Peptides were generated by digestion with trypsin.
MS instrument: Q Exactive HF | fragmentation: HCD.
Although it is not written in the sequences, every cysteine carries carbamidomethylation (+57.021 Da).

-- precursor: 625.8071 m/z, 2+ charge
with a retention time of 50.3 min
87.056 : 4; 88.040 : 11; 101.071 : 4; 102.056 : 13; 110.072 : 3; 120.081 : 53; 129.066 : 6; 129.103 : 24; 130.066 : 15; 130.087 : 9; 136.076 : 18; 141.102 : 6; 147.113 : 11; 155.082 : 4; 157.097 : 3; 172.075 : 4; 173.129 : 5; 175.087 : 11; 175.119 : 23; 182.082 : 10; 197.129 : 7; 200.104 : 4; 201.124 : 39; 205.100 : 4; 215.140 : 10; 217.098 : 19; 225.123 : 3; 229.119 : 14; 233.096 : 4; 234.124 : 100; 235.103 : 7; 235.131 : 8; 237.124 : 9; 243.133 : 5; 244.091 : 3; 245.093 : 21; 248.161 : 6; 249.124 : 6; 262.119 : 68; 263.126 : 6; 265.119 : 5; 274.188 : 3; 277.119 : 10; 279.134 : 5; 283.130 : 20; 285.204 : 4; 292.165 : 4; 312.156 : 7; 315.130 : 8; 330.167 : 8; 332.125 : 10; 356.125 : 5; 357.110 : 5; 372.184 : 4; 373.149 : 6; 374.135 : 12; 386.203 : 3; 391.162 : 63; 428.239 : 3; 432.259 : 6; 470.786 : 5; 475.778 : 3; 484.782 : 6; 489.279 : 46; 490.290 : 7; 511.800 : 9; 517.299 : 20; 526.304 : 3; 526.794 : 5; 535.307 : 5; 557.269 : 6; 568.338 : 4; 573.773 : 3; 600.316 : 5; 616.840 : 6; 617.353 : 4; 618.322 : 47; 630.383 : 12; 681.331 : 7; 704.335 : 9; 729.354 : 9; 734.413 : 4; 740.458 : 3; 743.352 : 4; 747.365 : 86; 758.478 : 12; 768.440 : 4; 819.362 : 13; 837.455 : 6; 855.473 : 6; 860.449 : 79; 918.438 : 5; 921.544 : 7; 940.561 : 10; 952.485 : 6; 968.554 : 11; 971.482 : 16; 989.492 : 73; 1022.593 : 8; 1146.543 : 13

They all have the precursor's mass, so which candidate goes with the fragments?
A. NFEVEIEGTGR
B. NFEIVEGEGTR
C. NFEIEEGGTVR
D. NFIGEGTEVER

C = NFEIEEGGTVR.

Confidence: probable, 90%
Ions assigned:
87.056,a1
102.056,Imm-E
120.081,Imm-F
173.129,int(TV-CO)
175.119,y1
201.124,int(TV)
215.140,int(EI-CO)
225.123,int(EI-H2O)
234.124,a2
243.133,int(EI)
244.091,int(EGG)
245.093,b2-NH3
249.124,int(FE-CO)
262.119,b2
274.188,y2
277.119,int(FE)
373.149,b3-H2O
374.135,b3-NH3
391.162,b3
432.259,y4
489.279,y5
600.316,y6-H2O
618.322,y6
729.354,y7-H2O
747.365,y7
819.362,b7
860.449,y8
971.482,y9-H2O
989.492,y9
Looks chimeric with: DITYKLPTATK, 2+, precursor 625.85. Ions: y1 147.113, b2 229.119, y2 248.161, b3 330.167, y5 517.299, y6 630.383, b6 734.413, y7 758.478, y8 921.544, y9 1022.593